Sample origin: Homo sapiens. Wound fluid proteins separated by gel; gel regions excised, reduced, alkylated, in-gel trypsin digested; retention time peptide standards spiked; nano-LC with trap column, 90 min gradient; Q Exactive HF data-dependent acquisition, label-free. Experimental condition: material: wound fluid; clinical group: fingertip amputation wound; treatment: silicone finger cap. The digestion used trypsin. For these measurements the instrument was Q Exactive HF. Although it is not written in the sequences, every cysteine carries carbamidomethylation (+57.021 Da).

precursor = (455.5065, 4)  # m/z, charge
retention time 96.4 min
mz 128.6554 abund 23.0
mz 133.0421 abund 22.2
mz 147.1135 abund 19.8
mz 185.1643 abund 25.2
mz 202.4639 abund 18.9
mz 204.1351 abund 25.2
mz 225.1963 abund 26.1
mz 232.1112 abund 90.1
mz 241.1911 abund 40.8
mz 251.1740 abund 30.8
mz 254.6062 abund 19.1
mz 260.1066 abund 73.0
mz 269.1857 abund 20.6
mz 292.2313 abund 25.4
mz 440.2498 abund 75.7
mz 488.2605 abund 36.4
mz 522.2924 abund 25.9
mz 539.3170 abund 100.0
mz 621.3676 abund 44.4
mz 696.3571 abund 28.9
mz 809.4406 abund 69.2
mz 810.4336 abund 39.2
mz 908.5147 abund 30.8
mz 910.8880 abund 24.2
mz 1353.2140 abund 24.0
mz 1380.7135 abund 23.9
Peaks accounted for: 147.1135 y1, 204.1351 y2, 488.2605 y4, 696.3571 y6, 809.4406 y7, 908.5147 y8, 269.1857 b2, 440.2498 b4, 539.3170 b5, 251.1740 b2-H2O, 522.2924 b5-NH3, 241.1911 a2, 232.1112 int. VC-CO, 260.1066 int. VC, 133.0421 immonium C(cam)
First choice: [Acetyl]-LLGNVLVCVLAHHFGK 85%
Mods: acetylation on the N-terminus; Precursor error: -0.3 ppm; Matched intensity: 70%; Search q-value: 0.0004; From protein: Hemoglobin subunit beta (HBB, P68871); Precursor neutral mass: 1817.997 Da; Order not shown by the fragments: L1-L2, G3-N4, L6-C8, A11-H12, H13-F14